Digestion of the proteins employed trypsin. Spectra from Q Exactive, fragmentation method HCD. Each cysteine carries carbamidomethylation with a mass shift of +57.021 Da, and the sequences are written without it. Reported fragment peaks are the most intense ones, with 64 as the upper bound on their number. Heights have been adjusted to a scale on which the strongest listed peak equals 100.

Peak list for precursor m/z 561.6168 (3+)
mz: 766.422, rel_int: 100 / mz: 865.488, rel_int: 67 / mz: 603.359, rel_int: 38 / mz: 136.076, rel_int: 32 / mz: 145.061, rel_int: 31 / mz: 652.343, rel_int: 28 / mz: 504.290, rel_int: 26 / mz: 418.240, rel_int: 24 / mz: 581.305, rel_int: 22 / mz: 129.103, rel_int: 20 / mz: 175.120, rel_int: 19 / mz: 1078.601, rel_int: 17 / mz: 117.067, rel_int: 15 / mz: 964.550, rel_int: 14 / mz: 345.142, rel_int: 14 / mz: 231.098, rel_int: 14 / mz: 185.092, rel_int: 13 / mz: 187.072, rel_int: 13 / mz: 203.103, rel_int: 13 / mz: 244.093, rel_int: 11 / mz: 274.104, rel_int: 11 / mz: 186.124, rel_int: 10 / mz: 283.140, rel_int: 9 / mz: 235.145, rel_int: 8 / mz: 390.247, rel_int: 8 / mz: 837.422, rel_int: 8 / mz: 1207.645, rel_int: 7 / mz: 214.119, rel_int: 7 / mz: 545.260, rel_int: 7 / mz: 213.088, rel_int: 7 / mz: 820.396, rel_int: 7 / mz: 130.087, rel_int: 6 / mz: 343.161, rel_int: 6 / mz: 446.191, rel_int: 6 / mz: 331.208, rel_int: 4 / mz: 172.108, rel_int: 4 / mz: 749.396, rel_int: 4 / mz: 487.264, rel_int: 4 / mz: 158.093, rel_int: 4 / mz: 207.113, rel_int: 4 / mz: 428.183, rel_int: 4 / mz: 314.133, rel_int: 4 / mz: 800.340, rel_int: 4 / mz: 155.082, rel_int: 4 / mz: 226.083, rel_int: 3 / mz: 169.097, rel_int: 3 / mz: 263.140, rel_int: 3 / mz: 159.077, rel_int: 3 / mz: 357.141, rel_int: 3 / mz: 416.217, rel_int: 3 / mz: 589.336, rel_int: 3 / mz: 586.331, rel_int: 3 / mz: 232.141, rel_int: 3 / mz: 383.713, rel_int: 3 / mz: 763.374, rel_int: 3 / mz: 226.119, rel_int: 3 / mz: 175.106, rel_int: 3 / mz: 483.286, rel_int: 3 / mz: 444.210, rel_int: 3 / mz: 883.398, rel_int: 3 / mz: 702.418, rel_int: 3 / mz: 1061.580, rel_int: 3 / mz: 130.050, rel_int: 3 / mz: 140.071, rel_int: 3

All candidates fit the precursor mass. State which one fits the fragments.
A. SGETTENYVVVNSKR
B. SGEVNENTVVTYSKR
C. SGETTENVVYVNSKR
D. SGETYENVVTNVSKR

Final answer: C, SGETTENVVYVNSKR.

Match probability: 99%
Assignments:
- y1 +R, 175.120
- y3 +SK, 390.247
- y4 +N, 504.290
- y5 +V, 603.359
- y6 +Y, 766.422
- y6^2, 383.713
- y7 +V, 865.488
- y8 +V, 964.550
- y9 +N, 1078.601
- y10 +E, 1207.645
- b2 +SG, 145.061
- b3 +E, 274.104
- y1-17, 158.093
- y4-17, 487.264
- y5-17, 586.331
- y6-17, 749.396
- y9-17, 1061.580
- b4-18, 357.141
- b8-18, 800.340
- a2, 117.067
- GE-28 internal, 159.077
- TT-28 internal, 175.106
- TT-18 internal, 185.092
- NV-28 internal, 186.124
- GE internal, 187.072
- TT internal, 203.103
- ET-18 internal, 213.088
- NV internal, 214.119
- EN-18 internal, 226.083
- ET internal, 231.098
- VY-28 internal, 235.145
- EN internal, 244.093
- VY internal, 263.140
- ENV internal, 343.161
- TEN internal, 345.142
- TENV internal, 444.210
- TTEN internal, 446.191
- imm Y, 136.076
Probable second peptide in the scan: DKDQTTGPGQAYSVGR (3+), giving y2 232.141, y3 331.208, y4 418.240, y5 581.305, y6 652.343, y8 837.422